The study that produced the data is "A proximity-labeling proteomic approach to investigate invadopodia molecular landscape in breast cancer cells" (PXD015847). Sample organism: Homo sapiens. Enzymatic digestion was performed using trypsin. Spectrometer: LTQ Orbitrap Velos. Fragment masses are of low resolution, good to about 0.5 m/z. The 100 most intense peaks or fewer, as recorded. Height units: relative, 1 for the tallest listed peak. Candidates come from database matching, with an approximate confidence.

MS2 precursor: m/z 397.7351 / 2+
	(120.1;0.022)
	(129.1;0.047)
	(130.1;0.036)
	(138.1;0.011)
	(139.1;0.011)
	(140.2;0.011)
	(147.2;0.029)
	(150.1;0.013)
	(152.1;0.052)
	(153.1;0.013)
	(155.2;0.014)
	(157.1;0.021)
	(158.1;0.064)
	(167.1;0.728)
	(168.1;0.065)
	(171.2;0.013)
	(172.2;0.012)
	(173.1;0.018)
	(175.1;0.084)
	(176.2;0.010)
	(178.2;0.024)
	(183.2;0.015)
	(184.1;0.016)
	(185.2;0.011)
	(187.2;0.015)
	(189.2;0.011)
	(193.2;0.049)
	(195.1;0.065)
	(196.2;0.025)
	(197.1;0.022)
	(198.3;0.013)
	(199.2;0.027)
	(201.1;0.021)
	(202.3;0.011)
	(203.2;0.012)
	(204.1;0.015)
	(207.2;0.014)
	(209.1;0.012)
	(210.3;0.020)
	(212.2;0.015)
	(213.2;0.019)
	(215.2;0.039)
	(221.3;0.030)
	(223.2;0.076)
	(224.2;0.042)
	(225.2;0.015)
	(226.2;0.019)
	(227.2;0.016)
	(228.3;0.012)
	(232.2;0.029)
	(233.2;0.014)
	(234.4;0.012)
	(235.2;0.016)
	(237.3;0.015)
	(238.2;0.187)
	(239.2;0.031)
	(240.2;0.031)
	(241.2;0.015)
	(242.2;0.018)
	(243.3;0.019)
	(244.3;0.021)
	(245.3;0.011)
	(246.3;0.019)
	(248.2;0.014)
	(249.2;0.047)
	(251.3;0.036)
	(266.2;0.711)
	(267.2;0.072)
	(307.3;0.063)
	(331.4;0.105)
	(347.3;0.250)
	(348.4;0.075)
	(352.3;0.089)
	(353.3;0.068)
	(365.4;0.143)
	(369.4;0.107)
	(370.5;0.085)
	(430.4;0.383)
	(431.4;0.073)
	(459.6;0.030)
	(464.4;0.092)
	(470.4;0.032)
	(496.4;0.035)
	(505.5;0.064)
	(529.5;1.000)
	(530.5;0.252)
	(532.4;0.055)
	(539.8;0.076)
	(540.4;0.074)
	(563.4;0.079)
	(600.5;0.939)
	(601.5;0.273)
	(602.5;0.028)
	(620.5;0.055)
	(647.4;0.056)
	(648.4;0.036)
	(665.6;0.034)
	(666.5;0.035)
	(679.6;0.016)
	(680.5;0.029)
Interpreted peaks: 529.5 is y(5), 600.5 is y(6), 167.1 is a(1), 266.2 is b(2), 430.4 is y(4), 601.5 is y(6)+i, 530.5 is y(5)+i, 347.3 is b(3)-18, 238.2 is a(2), 365.4 is b(3), 331.4 is y(3), 464.4 is b(4), 175.1 is y(1), 563.4 is b(5), 431.4 is y(4)+i, 620.5 is b(6), 215.2 is y(2)-17, 232.2 is y(2)
Likeliest peptide: H[Carbamidomethyl]AVVVGR
Reliability: 55%
Not ruled out: [Carbamidomethyl]-HAVVVGR (prob. 35%)
From protein: C-1-tetrahydrofolate synthase, cytoplasmic (MTHFD1, P11586)
Position in protein: 167-173
Organism: Homo sapiens
Neutral mass: 793.456 Da